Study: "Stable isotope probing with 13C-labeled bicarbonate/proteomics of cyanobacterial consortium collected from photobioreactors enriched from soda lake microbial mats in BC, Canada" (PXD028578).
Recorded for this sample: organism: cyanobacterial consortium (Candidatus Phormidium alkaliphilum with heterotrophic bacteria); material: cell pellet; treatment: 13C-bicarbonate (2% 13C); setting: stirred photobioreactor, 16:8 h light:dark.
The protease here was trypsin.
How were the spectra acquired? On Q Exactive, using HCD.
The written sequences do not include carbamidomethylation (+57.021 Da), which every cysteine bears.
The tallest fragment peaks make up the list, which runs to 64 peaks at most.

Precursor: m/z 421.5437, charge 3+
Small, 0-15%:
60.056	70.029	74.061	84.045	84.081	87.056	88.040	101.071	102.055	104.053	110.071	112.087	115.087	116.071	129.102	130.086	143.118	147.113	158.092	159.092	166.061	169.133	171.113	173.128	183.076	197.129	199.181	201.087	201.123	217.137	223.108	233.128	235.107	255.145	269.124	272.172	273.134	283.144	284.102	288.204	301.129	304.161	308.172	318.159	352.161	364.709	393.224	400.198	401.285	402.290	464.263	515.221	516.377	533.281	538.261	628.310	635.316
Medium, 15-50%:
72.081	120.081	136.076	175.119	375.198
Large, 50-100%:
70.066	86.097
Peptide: YHVDLPYAER
Chance of being right: 0.99
Monoisotopic mass: 1261.6091 Da | Precursor mass error: +0.1 ppm | Stretches of unproven order: Y1-H2
Peaks accounted for: imm P at 70.066, imm L/I at 86.097, imm Y at 136.076, y1 at 175.119, imm V at 72.081, y3 at 375.198, b2 at 301.129, imm H at 110.071, y4 at 538.261, imm D at 88.040, b4 at 515.221, imm E-H2O at 84.045, y1-NH3 at 158.092, y2 at 304.161, y5(2+) at 318.159, b5 at 628.310, imm E at 102.055, b3 at 400.198, internal HVD at 352.161, internal AE at 201.087, internal YA at 235.107, imm R-NH3 at 112.087, internal AE-H2O at 183.076, y5 at 635.316, a2 at 273.134